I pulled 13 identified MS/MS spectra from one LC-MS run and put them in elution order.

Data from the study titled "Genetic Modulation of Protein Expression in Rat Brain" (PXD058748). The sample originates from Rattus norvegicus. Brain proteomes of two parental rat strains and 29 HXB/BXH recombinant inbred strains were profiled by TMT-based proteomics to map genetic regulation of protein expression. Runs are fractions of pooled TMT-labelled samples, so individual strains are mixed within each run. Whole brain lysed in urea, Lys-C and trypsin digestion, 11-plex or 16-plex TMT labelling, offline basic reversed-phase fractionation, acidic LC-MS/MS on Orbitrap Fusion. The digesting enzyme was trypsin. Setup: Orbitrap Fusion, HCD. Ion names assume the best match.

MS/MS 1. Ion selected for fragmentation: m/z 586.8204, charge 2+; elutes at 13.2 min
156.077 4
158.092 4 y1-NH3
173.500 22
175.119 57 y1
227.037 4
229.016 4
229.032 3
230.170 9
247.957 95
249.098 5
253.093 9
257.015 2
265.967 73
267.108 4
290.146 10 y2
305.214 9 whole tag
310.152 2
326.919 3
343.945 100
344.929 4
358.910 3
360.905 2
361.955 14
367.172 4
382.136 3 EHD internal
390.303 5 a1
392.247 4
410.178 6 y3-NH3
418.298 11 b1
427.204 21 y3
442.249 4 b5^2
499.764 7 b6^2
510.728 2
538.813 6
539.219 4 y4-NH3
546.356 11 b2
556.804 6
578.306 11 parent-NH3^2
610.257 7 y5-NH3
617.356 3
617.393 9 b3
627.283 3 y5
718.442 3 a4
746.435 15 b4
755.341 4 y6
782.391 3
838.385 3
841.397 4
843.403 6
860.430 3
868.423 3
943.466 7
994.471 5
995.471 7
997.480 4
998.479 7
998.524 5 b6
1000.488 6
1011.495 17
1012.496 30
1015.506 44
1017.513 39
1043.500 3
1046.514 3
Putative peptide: (tmtpro)-LQAEHDR
Chance of being right: 99%
Alternatives: none in contention
Calculated monoisotopic mass: 1171.6270 Da; Error: -0.7 ppm; Backbone bonds with an ion: 6 of 6; Neutral mass: 1171.626 Da

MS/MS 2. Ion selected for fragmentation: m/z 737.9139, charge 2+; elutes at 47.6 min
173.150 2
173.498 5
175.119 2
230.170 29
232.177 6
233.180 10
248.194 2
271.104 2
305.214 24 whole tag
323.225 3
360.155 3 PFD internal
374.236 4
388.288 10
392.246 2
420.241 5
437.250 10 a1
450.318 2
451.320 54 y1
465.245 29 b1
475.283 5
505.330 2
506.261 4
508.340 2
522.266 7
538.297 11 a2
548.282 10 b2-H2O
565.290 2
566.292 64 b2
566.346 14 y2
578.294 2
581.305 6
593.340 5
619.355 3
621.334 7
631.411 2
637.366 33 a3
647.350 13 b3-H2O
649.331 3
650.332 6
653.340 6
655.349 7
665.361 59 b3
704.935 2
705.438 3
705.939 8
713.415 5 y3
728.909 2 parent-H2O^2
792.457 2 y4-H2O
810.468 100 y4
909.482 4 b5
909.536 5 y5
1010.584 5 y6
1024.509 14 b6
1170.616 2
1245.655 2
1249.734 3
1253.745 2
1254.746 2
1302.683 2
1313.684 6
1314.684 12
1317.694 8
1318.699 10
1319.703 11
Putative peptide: (tmtpro)-C(cam)TVPFDK(tmtpro)
Chance of being right: 99%
Alternatives: none in contention
Calculated monoisotopic mass: 1473.8147 Da; Error: -1.0 ppm; Backbone bonds with an ion: 6 of 6; Neutral mass: 1473.813 Da

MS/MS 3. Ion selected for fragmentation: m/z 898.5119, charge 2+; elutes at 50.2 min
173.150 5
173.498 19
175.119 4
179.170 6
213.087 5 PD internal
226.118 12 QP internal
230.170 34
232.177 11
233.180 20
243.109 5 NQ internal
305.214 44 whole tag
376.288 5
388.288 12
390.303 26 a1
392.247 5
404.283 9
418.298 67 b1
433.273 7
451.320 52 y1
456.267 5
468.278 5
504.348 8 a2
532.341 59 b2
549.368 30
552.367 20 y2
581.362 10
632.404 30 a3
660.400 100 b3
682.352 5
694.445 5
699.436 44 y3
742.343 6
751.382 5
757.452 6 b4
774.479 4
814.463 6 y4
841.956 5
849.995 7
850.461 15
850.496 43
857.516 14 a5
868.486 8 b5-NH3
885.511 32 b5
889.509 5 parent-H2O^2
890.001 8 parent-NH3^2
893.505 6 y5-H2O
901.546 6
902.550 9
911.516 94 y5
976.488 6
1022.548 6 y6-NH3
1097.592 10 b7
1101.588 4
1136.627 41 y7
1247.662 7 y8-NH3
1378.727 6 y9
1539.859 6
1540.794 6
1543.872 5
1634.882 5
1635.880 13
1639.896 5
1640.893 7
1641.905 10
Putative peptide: (tmtpro)-LNQPQPDFTK(tmtpro)
Chance of being right: 99%
Alternatives: none in contention
Calculated monoisotopic mass: 1795.0125 Da; Error: -1.8 ppm; Backbone bonds with an ion: 9 of 9; Neutral mass: 1795.009 Da

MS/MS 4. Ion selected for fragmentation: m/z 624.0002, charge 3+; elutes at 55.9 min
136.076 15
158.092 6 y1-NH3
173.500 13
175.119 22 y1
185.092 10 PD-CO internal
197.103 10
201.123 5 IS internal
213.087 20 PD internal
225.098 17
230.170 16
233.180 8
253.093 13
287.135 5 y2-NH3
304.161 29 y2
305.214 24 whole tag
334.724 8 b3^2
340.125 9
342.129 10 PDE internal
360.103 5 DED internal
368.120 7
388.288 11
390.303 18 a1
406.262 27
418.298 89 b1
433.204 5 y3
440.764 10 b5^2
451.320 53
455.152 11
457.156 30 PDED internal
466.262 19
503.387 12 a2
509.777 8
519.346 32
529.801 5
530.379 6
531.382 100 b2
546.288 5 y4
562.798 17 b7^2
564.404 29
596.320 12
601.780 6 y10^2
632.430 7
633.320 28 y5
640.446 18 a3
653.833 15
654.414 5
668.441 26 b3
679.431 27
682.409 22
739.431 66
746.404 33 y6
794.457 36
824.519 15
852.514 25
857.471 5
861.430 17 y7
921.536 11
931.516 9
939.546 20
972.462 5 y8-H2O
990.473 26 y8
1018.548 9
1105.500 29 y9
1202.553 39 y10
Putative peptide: (tmtpro)-LIHPDEDISLEER
Chance of being right: 99%
Alternatives: none in contention
Calculated monoisotopic mass: 1868.9804 Da; Error: -0.9 ppm; Backbone bonds with an ion: 12 of 12; Neutral mass: 1868.979 Da

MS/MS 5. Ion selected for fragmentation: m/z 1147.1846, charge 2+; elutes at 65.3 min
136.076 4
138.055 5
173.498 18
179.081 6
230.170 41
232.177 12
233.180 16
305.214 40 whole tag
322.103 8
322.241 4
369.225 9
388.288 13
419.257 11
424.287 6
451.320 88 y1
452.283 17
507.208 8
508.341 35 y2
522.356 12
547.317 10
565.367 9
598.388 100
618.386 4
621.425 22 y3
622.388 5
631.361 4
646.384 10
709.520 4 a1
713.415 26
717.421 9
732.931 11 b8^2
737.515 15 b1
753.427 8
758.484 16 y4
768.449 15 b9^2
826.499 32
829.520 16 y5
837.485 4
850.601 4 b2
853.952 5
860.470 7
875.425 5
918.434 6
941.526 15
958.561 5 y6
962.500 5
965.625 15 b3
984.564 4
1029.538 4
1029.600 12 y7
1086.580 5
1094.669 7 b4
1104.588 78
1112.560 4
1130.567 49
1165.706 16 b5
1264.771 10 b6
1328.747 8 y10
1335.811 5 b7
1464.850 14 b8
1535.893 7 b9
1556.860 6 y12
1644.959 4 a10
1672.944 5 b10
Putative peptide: (tmtpro)-K(tmtpro)LDEAVAEAHLGK(tmtpro)
Chance of being right: 99%
Alternatives: none in contention
Calculated monoisotopic mass: 2292.3623 Da; Error: -3.3 ppm; Backbone bonds with an ion: 12 of 12; Neutral mass: 2292.355 Da

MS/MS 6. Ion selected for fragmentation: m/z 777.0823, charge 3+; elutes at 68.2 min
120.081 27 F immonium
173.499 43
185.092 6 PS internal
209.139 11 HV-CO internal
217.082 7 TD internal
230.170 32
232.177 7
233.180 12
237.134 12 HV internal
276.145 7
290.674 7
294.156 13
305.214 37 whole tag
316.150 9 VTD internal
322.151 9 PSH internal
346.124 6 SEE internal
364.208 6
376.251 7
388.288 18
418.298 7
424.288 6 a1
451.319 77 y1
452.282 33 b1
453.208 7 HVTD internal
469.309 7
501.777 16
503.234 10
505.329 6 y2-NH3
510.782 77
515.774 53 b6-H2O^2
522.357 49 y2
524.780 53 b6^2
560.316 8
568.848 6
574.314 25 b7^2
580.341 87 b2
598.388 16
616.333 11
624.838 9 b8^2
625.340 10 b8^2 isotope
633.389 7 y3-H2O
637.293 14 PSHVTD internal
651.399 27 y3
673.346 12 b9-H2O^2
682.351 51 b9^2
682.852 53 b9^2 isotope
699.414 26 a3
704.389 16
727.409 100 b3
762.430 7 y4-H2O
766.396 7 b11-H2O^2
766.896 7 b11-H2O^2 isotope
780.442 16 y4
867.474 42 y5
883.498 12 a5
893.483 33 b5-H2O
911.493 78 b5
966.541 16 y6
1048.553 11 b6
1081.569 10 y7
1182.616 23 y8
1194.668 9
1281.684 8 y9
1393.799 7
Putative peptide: (tmtpro)-FQFPSHVTDVSEEAK(tmtpro)
Chance of being right: 99%
Alternatives: none in contention
Calculated monoisotopic mass: 2328.2247 Da; Error: +0.2 ppm; Backbone bonds with an ion: 13 of 14; Neutral mass: 2328.225 Da

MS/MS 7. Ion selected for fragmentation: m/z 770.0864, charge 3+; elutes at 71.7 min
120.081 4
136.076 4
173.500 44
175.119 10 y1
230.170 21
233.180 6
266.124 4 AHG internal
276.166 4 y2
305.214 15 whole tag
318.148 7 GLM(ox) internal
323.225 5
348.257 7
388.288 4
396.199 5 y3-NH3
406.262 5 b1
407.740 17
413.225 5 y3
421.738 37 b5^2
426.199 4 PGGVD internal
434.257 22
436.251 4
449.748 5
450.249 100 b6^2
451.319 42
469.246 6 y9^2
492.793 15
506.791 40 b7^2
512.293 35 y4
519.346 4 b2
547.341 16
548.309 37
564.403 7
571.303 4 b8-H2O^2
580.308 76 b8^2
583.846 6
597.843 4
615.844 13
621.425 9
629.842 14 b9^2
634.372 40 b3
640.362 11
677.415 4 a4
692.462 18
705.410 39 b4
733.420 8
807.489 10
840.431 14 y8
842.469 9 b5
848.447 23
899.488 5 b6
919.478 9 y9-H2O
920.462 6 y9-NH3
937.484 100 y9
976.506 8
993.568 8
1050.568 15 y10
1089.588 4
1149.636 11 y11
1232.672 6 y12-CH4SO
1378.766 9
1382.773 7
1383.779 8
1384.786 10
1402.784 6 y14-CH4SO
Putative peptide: (tmtpro)-TIDAHGLM(ox)VLPGGVDVHTR
Chance of being right: 99%
Alternatives: none in contention
Calculated monoisotopic mass: 2307.2330 Da; Error: +1.9 ppm; Backbone bonds with an ion: 15 of 18; Neutral mass: 2307.237 Da

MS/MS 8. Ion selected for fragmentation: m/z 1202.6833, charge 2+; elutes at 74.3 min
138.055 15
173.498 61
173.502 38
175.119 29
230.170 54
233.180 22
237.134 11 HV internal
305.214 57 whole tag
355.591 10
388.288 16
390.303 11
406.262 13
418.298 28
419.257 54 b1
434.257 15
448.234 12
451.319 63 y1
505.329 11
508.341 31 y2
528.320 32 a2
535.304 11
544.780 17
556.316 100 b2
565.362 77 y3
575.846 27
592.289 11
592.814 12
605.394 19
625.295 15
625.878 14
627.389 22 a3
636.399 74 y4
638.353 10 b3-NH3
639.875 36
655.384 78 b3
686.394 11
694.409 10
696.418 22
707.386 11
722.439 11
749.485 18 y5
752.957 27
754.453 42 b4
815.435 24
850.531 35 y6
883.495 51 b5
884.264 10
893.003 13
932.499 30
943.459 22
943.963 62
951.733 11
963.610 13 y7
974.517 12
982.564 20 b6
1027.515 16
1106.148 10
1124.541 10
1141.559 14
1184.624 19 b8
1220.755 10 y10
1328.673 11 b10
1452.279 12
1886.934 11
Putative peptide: (tmtpro)-NHVVEVSDSGLITIAGGK(tmtpro)
Chance of being right: 99%
Alternatives: none in contention
Calculated monoisotopic mass: 2403.3619 Da; Error: -4.1 ppm; Backbone bonds with an ion: 15 of 17; Neutral mass: 2403.352 Da

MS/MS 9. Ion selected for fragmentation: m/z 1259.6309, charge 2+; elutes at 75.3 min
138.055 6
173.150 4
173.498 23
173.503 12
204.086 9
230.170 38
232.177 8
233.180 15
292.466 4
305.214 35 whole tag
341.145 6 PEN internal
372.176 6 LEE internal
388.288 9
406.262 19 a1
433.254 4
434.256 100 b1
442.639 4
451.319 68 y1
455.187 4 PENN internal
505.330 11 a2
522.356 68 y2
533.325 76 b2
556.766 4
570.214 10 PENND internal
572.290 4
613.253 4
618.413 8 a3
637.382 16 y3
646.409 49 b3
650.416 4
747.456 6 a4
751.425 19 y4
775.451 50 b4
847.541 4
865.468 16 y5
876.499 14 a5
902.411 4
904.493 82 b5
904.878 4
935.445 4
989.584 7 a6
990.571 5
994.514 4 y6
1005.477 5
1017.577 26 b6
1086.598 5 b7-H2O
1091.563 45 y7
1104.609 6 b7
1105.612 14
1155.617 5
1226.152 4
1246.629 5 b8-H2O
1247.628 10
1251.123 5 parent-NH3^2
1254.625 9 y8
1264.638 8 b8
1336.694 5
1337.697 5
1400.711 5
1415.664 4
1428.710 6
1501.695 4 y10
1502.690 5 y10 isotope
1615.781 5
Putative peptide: (tmtpro)-EVLEEISC(cam)YPENNDAK(tmtpro)
Chance of being right: 99%
Alternatives: none in contention
Calculated monoisotopic mass: 2517.2554 Da; Error: -3.2 ppm; Backbone bonds with an ion: 15 of 15; Neutral mass: 2517.247 Da

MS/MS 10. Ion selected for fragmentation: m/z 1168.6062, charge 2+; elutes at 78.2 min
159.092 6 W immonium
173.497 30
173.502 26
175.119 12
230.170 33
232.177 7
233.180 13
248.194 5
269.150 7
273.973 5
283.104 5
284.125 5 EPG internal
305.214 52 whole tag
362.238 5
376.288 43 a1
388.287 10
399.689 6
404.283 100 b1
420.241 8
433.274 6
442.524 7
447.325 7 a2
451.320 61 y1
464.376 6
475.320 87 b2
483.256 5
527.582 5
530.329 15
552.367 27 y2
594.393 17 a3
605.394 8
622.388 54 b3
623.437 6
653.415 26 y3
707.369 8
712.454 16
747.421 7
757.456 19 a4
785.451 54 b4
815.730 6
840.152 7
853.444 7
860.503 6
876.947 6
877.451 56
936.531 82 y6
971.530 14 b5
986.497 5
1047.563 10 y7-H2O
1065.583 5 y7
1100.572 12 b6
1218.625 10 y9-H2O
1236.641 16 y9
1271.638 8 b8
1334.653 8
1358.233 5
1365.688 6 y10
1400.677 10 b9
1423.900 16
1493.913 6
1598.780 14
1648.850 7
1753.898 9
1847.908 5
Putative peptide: (tmtpro)-VAFYWEGNEPGETTK(tmtpro)
Chance of being right: 99%
Alternatives: none in contention
Calculated monoisotopic mass: 2335.1982 Da; Error: -0.1 ppm; Backbone bonds with an ion: 11 of 14; Neutral mass: 2335.198 Da

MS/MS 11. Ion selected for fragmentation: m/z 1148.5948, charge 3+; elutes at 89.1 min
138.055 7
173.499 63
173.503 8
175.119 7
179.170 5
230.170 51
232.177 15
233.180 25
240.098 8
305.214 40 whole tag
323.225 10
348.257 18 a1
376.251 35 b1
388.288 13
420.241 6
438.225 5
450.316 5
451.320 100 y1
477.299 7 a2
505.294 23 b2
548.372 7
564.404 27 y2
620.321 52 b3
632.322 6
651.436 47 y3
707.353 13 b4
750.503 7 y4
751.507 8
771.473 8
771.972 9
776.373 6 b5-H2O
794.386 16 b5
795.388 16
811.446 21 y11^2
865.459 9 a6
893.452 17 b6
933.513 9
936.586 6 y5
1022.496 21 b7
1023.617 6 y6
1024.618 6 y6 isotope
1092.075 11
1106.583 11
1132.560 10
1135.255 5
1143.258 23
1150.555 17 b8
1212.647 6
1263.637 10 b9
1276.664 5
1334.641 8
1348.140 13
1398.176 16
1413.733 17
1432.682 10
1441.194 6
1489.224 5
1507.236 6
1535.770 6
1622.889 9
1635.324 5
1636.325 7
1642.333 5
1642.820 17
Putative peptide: (tmtpro)-AEDSSVEQLSTEIEPSREESWVSIK(tmtpro)
Chance of being right: 99%
Alternatives: none in contention
Calculated monoisotopic mass: 3442.7601 Da; Error: +0.7 ppm; Backbone bonds with an ion: 16 of 24; Neutral mass: 3442.763 Da

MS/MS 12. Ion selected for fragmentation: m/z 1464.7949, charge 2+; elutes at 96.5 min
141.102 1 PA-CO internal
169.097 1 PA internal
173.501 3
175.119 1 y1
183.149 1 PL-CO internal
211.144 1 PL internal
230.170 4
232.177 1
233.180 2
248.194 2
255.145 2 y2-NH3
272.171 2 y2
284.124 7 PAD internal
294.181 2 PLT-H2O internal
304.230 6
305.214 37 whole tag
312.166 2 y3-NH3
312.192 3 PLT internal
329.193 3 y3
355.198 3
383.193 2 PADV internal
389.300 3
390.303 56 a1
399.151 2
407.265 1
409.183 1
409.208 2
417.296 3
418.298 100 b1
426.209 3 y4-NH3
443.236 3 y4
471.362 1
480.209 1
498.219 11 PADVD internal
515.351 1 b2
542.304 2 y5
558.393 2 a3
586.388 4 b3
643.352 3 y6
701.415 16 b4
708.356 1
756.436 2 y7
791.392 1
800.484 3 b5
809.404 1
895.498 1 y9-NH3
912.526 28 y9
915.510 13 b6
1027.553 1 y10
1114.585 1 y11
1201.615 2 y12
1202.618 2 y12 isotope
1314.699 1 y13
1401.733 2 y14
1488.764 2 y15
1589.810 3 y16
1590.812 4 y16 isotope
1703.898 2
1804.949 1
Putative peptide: (tmtpro)-IPADVDPLTITSSLSSDGVLTVNGPR
Chance of being right: 99%
Alternatives: none in contention
Calculated monoisotopic mass: 2927.5776 Da; Error: -0.8 ppm; Backbone bonds with an ion: 21 of 25; Neutral mass: 2927.575 Da

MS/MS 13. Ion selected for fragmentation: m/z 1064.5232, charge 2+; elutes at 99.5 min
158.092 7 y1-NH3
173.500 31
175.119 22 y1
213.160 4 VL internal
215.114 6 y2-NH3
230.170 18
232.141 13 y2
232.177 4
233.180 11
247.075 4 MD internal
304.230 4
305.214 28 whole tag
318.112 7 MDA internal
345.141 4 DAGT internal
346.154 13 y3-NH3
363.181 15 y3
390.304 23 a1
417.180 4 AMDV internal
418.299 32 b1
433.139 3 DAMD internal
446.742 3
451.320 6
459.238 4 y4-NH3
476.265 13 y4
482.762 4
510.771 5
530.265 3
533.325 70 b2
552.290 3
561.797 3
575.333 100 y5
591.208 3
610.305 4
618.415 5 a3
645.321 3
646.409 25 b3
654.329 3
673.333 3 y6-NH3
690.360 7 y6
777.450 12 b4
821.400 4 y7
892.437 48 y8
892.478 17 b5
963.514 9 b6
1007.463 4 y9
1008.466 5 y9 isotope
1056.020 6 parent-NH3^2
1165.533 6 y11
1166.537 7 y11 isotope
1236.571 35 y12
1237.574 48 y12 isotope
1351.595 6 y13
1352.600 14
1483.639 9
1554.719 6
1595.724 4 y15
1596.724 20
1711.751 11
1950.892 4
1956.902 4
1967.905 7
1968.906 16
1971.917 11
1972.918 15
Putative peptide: (tmtpro)-LDLMDAGTDAMDVLMGR
Chance of being right: 99%
Alternatives: none in contention
Calculated monoisotopic mass: 2127.0335 Da; Error: -0.8 ppm; Backbone bonds with an ion: 15 of 16; Neutral mass: 2127.032 Da